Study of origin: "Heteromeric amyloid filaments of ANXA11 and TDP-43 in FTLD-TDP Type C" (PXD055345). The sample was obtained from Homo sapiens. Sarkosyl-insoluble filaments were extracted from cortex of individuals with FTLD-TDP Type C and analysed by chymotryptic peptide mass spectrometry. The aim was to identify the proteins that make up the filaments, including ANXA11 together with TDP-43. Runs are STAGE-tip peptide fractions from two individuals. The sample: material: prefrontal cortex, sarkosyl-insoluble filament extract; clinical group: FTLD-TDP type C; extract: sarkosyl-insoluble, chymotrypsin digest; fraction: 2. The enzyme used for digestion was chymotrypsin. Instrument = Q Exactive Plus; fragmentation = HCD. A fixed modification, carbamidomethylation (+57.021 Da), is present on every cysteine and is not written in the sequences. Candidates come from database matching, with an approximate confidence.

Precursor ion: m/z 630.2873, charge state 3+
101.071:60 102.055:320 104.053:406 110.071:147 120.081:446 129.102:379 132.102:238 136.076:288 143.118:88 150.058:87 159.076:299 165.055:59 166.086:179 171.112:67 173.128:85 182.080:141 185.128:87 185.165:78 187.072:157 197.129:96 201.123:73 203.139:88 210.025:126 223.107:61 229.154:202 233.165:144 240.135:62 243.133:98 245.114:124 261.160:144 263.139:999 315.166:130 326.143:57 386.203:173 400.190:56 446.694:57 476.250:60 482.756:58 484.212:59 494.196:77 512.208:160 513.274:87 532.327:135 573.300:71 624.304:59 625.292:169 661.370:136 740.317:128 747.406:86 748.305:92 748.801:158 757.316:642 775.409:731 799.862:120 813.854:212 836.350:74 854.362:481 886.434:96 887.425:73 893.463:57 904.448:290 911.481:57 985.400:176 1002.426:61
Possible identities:
1. DATSHIDNMENERIPF, 99%
Chemical formula: C79H121N23O29S; Error: -1.1 ppm; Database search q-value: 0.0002; Protein match: Rho GTPase-activating protein 35 (ARHGAP35, Q9NRY4); Protein's organism: Homo sapiens; Measured neutral mass: 1887.840 Da; Order taken from the database: T3-H5
Assignments: 166.086 -> y1, 263.139 -> y2, 532.327 -> y4, 661.370 -> y5, 775.409 -> y6, 904.448 -> y7, 887.425 -> y15^2, 187.072 -> b2, 512.208 -> b5, 625.292 -> b6, 740.317 -> b7, 854.362 -> b8, 985.400 -> b9, 757.316 -> b13^2, 813.854 -> b14^2, 886.434 -> y7-H2O, 494.196 -> b5-H2O, 836.350 -> b8-H2O, 748.305 -> b13-H2O^2, 748.801 -> b13-NH3^2, 159.076 -> a2, 484.212 -> a5, 326.143 -> internal TSH, 400.190 -> internal NER, 513.274 -> internal NERI, 102.055 -> imm. E, 104.053 -> imm. M, 110.071 -> imm. H, 120.081 -> imm. F